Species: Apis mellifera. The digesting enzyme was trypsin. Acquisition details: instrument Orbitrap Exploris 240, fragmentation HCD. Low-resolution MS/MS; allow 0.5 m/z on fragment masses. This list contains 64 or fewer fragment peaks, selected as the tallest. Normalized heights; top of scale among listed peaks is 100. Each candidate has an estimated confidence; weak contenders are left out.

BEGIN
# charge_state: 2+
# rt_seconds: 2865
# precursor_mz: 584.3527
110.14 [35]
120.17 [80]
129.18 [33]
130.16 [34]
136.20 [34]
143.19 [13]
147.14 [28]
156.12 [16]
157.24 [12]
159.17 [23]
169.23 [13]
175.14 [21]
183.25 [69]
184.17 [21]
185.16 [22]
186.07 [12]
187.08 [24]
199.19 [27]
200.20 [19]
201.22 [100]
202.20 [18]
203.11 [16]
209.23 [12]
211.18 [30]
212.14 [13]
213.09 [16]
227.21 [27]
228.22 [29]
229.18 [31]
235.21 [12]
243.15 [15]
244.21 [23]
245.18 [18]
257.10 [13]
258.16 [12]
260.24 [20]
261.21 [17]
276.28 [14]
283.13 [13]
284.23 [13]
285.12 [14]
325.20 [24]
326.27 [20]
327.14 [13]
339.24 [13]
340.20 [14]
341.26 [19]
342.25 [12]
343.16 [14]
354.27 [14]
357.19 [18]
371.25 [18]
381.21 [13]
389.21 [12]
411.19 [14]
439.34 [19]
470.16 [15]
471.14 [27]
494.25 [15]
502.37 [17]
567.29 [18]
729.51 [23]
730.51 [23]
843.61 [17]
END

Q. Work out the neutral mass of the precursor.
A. A neutral mass of 1166.691 Da follows from (m/z − 1.00728) × 2.

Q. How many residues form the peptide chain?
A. Residue count: 10.

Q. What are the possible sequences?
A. DLPINIIELK 99%

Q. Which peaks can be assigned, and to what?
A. {"147.14": "y1", "260.24": "y2", "389.21": "y3", "502.37": "y4", "729.51": "y6", "229.18": "b2", "439.34": "b4", "129.18": "y1-18", "130.16": "y1-17", "371.25": "y3-18", "211.18": "b2-18", "201.22": "a2"}

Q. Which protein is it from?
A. protein-tyrosine-phosphatase (LOC410417, A0A7M7GKW3), residues 1160 to 1169.

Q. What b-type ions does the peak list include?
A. b2 and b4.

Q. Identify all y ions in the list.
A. y1, y2, y3, y4 and y6.

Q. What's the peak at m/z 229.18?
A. That peak, m/z 229.18, is b2: the first 2 residues (DL), charge 1+.